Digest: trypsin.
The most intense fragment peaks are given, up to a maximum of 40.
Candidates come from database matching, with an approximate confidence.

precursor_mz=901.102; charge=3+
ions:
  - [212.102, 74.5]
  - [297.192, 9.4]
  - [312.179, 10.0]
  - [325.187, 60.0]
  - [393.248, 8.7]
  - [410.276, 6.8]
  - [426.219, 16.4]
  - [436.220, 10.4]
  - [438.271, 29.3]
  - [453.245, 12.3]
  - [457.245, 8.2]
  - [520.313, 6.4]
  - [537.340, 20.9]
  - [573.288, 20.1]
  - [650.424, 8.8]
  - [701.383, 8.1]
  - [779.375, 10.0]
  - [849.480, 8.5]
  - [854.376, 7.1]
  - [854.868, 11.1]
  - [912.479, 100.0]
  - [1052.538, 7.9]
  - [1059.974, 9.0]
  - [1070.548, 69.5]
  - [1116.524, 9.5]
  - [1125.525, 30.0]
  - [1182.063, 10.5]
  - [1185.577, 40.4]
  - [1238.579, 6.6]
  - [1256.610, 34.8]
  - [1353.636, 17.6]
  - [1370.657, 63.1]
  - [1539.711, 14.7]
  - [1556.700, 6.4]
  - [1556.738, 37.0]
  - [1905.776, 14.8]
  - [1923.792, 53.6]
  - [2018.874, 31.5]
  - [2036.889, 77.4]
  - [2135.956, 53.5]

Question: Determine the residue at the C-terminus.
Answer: R = arginine.

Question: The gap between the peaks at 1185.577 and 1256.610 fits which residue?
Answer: The spacing comes out at 71.033. That corresponds to alanine (A), residue mass 71.037.

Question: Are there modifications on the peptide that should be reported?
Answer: Yes, the peptide carries trioxidation on C11.

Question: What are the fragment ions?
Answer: 312.179 is y2 +HR, 426.219 is y3 +N, 573.288 is y4 +F, 701.383 is y5 +K, 912.479 is y7 +PN, 1070.548 is y9 +GT, 1185.577 is y10 +D, 1256.610 is y11 +A, 1370.657 is y12 +N, 1556.738 is y13 +W, 854.376 is y14^2+ +C[+47.9847], 1923.792 is y16 +SE, 2036.889 is y17 +L, 2135.956 is y18 +V, 1238.579 is y21^2+ +NIL, 453.245 is b5, 1052.538 is y9-H2O, 1353.636 is y12-NH3, 1539.711 is y13-NH3, 1905.776 is y16-H2O, 2018.874 is y17-H2O, 1059.974 is y18-NH3^2+, 436.220 is b5-NH3, 212.102 is internal PN, 325.187 is internal PNI, 438.271 is internal PNIL, 537.340 is internal PNILV, 650.424 is internal PNILVL

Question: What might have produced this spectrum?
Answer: GAPNILVLSEC[+47.9847]WNADGTPNKFNHR
Estimated confidence: high

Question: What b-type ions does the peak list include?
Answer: b5.

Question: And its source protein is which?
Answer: Glutamine synthetase (SMACR_06609, A0A8S8ZPY6), residues 92 to 115.

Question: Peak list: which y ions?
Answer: y2, y3, y4, y5, y7, y9, y10, y11, y12, y13, y14, y16, y17, y18 and y21.